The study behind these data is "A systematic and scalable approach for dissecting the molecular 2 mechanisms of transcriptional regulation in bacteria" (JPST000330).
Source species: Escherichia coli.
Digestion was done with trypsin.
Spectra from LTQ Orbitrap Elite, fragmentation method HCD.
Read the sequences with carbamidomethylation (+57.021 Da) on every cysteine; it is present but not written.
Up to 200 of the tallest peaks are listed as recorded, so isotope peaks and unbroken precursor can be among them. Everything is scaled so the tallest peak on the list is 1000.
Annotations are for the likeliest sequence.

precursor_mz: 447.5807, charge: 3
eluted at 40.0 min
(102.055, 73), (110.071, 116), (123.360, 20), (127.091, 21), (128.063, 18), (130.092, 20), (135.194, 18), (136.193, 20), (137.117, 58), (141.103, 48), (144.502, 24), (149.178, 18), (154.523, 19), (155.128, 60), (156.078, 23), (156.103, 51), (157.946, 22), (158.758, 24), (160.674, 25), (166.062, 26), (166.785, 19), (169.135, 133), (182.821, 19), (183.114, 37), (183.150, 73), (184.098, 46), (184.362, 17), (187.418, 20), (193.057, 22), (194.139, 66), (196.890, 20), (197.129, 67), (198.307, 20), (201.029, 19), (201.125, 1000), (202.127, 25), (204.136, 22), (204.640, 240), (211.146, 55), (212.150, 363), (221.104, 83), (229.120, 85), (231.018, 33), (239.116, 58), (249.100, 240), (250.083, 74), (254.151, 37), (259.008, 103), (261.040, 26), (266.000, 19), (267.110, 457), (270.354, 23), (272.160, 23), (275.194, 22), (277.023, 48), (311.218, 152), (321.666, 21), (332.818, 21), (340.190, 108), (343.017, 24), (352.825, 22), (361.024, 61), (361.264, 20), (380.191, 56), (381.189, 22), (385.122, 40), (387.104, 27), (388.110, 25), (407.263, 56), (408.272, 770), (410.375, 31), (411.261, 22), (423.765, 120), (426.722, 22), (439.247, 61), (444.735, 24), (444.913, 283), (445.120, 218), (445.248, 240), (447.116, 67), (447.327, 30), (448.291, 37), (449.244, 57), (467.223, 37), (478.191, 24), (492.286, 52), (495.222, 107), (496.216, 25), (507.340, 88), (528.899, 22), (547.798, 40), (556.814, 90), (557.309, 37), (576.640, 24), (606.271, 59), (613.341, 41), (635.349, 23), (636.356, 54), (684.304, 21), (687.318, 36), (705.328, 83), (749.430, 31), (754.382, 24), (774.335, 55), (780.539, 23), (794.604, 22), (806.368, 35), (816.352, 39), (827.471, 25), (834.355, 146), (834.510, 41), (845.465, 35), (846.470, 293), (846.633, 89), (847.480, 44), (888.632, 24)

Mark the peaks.
mz,ion
102.055,immonium E
110.071,immonium H
137.117,y1-H2O
155.128,y1
169.135,int VP-CO
183.150,int PI-CO
194.139,y2-H2O
197.129,int VP
201.125,a2
202.127,a2 13C
204.640,y4(2+)
211.146,int PI
212.150,y2
229.120,b2
239.116,int EH-CO
249.100,int EH-H2O
254.151,int PVG
267.110,int EH
311.218,y3
340.190,int PIE
380.191,int LEH
381.189,int LEH 13C
408.272,y4
423.765,y8(2+)
467.223,a4
492.286,y9(2+)
495.222,b4
507.340,y5
556.814,y10(2+)
557.309,y10(2+) 13C

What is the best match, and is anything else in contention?
DLEHPIEVPVGK[Label:13C(6)15N(2)]
Match probability: 99%

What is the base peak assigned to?
m/z 201.125 is identified as a2, representing the first 2 residues (DL), charge 1+, minus CO.

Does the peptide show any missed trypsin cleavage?
No, none.

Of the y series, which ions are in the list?
y1, y2, y3, y4, y5, y8, y9 and y10.

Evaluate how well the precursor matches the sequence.
Calc. m/z 447.5815, error -1.8 ppm.